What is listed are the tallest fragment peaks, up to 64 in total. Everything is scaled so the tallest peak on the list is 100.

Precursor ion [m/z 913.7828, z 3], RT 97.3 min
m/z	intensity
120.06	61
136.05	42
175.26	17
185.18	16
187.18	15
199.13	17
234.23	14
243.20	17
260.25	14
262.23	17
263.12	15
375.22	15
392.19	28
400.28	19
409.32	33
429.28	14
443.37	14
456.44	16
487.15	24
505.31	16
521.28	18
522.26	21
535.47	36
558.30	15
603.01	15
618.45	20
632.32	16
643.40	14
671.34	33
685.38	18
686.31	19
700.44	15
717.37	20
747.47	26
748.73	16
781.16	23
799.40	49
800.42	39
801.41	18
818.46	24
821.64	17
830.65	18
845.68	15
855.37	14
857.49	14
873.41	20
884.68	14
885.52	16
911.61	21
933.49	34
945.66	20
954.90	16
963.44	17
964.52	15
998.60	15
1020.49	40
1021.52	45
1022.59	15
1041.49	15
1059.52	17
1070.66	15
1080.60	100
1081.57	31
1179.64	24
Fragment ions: 234.23 is y2, 392.19 is y4, 505.31 is y5, 618.45 is y6, 747.47 is y7, 818.46 is y8, 933.49 is y9, 1080.60 is y10, 1179.64 is y11, 487.15 is b5, 558.30 is b6, 671.34 is b7, 799.40 is b8, 1059.52 is b10, 781.16 is b15^2, 830.65 is b16^2, 375.22 is y4-NH3, 1041.49 is b10-H2O, 821.64 is b16-H2O^2, 120.06 is imm(F), 1081.57 is y10+i
Leading candidate: M(+15.99)GPGQALQLFDGSNQVFDAEIISASK (confident, 99%)
Precursor mass error: +1.6 ppm; Matched intensity: 42%; Precursor neutral mass: 2738.327 Da; Order not shown by the fragments: M1-Q5, L9-F10, D11-Q15, S23-A24, S25-K26

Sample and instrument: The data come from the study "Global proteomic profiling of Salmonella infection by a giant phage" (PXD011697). Sample from Salmonella phage SPN3US. Sample details: material: cells; medium: M9CA medium with glucose. Protein digestion was performed with trypsin. Tandem mass spectra were obtained on Orbitrap Fusion Lumos. The fragment scans are low resolution (about ±0.5 m/z).